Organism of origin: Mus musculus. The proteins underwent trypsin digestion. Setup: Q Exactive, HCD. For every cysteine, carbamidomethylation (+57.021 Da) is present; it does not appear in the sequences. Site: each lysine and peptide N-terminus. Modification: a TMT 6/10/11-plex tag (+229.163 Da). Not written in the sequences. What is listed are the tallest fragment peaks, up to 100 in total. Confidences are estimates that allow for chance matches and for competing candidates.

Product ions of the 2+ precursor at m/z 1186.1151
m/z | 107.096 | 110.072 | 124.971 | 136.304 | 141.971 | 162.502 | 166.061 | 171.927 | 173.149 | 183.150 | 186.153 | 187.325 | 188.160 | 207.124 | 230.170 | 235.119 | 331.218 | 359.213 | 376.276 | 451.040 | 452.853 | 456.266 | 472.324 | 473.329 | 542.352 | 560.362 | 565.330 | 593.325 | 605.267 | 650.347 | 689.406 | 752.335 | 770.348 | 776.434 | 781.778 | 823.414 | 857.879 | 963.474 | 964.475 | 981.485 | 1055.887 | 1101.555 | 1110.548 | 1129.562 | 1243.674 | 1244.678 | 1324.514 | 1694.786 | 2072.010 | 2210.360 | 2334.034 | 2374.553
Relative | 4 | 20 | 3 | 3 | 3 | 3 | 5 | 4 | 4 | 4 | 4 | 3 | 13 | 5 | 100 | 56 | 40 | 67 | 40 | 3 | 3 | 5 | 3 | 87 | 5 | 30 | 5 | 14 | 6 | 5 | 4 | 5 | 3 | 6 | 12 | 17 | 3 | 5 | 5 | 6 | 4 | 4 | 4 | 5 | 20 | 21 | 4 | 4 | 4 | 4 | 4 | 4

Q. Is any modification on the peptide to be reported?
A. No, none.

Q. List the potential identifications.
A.
  EPHTEASFPLQESESPK (99%)

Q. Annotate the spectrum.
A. 230.17 = intact tag | 473.33 = y2 | 359.21 = b1 | 235.12 = internal PH | 331.22 = a1 | 376.28 = y1 | 560.36 = y3 | 1244.68 = y9 isotope | 110.07 = Imm-H | 1243.67 = y9 | 823.41 = b5 | 593.33 = b3 | 776.43 = y5 | 981.49 = b7 | 456.27 = b2 | 964.48 = b7-H2O isotope | 963.47 = b7-H2O | 207.12 = internal PH-CO | 542.35 = y3-H2O | 565.33 = a3 | 689.41 = y4 | 1110.55 = b8-H2O